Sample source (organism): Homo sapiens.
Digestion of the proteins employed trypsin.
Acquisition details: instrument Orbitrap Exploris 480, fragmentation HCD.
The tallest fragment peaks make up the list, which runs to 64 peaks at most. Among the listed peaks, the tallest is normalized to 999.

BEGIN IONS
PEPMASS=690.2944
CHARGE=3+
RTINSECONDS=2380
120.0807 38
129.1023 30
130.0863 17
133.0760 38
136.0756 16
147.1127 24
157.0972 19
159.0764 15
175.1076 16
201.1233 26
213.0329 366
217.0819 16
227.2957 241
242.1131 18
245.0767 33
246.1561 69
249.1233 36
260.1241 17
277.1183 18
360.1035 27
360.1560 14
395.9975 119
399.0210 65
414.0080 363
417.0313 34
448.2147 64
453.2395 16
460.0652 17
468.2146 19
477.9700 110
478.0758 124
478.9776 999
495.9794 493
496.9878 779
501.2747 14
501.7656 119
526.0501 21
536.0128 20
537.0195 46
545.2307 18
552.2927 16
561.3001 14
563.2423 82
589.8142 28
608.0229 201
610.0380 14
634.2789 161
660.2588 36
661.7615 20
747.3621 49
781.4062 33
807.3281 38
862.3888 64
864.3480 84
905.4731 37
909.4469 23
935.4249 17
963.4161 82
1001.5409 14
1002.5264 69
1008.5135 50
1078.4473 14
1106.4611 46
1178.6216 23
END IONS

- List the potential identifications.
  GDRSEDFGVN[+0.9840]EDLADSDAR
Probability: 0.99

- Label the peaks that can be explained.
  y2 at 246.1561, y4 at 448.2147, y5 at 563.2423, y6 at 634.2789, y7 at 747.3621, y8 at 862.3888, y10 at 1106.4611, b5 at 545.2307, b6 at 660.2588, b7 at 807.3281, b8 at 864.3480, b9 at 963.4161, b10 at 1078.4473, b12 2+ at 661.7615, a9 at 935.4249, imm F at 120.0807

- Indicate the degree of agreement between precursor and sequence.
  -0.2 ppm, based on a calculated m/z of 690.2945.

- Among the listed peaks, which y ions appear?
  y2, y4, y5, y6, y7, y8 and y10.

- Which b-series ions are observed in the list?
  b5, b6, b7, b8, b9, b10 and b12.